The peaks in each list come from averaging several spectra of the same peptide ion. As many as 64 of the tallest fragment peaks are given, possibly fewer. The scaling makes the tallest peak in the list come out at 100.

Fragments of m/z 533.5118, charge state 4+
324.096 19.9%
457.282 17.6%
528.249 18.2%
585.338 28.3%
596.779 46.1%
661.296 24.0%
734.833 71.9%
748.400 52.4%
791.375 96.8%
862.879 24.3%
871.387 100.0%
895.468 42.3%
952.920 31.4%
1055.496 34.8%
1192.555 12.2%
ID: IIYC[Carbamidomethyl]LFEHC[Carbamidomethyl]FYQRPGK, 99%
Modified residues: carbamidomethylation on C4 and carbamidomethylation on C9
Formula: C99H143N25O24S2
Calculated monoisotopic mass: 2130.0179 Da
Residues whose order the peaks leave open: R13-K16
Peak identities: 324.096 = int YC[Carbamidomethyl], 457.282 = y4, 528.249 = y8++, 585.338 = y5, 596.779 = y9++, 661.296 = y10++, 734.833 = y11++, 748.400 = y6, 791.375 = y12++, 862.879 = y13-NH3++, 871.387 = y13++, 895.468 = y7, 952.920 = y14++, 1055.496 = y8, 1192.555 = y9

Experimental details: The sample is from Zea mays. Acquired with CID fragmentation.